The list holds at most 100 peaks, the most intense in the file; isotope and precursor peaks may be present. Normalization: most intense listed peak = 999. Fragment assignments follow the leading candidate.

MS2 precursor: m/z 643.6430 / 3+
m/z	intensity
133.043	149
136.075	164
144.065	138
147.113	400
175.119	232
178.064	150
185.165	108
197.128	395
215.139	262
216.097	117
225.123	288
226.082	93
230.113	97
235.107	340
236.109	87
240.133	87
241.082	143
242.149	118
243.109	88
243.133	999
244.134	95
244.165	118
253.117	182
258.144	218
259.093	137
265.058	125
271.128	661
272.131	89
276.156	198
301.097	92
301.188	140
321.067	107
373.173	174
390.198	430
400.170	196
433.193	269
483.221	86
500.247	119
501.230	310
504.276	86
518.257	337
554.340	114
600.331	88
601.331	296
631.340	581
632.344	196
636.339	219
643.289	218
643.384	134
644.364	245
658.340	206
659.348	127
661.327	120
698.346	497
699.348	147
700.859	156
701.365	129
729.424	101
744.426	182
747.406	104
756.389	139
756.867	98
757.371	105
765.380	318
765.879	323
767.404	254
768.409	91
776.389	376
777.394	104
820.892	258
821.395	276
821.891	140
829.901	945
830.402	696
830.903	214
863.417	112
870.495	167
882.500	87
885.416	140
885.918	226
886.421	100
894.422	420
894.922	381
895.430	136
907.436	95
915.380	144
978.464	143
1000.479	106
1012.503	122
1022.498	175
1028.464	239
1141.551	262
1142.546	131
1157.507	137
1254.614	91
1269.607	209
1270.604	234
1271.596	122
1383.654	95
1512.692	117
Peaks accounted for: y1 147.113, y2 276.156, y3 390.198, y4 518.257, y5 631.340, y6 744.426, y10++ 636.339, y11++ 700.859, y12++ 765.380, y13++ 829.901, y14++ 894.422, b2 271.128, b3 400.170, y2-H2O 258.144, y3-NH3 373.173, y4-H2O 500.247, y4-NH3 501.230, y12-NH3++ 756.867, y13-H2O++ 820.892, y14-H2O++ 885.416, b2-H2O 253.117, a2 243.133, EE-H2O internal 241.082, QI internal 242.149, NQ internal 243.109, EE internal 259.093, a2 iso1 244.134, b2 iso1 272.131, y5 iso1 632.344, y11++ iso1 701.365, y12-NH3++ iso1 757.371, y12++ iso1 765.879, y13-H2O++ iso1 821.395, y13-H2O++ iso2 821.891, y13++ iso1 830.402, y13++ iso2 830.903, y14-H2O++ iso1 885.918, y14-H2O++ iso2 886.421, y14++ iso1 894.922, y14++ iso2 895.430
Peptide call: [+42.0106]-VEEEEERNQILQNEK
Probability correct: 80%
Competing matches: none close
Measured neutral mass: 1927.907 Da

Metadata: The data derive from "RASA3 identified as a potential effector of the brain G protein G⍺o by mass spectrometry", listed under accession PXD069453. The sample derives from Mus musculus. Experimental condition: material: whole brain lysate immunoprecipitate; treatment: anti-Gαo IP, GTPγS; dose: 100 µM nucleotide; extract: gel plug in-gel tryptic digest. The proteins had been digested by trypsin. The instrument in this experiment was Q Exactive Plus; ions were fragmented by HCD.